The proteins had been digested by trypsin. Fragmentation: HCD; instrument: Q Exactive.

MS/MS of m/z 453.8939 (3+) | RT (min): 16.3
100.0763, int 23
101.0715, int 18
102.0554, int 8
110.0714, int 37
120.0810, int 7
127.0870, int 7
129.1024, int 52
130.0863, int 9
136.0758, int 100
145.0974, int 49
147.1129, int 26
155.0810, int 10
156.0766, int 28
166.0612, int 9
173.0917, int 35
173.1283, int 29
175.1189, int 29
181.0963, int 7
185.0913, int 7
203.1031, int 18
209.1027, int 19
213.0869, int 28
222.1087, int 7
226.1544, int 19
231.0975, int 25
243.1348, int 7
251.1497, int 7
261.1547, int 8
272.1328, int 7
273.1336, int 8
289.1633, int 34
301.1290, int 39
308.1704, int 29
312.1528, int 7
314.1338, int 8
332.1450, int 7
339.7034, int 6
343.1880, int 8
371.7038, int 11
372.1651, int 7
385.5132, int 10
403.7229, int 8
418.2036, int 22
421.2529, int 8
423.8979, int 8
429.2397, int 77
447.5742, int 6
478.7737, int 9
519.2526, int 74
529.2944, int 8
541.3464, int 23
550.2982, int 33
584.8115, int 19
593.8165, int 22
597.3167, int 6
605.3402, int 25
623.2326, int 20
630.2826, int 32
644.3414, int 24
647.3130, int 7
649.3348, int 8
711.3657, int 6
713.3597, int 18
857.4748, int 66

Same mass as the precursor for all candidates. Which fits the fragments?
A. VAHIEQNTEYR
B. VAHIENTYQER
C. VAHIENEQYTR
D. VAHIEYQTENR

Chosen: D (VAHIEYQTENR). Matching b and y ions: 4 for A, 4 for B, 4 for C and 9 for D.

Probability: 99%
Peak annotations: 136.0758 (immonium Y), 519.2526 (y4), 110.0714 (immonium H), 289.1633 (y2), 550.2982 (b5), 630.2826 (y5-NH3), 308.1704 (b3), 175.1189 (y1), 418.2036 (y3), 713.3597 (b6), 101.0715 (immonium Q), 102.0554 (immonium E), 421.2529 (b4), 647.3130 (y5), 272.1328 (y2-NH3)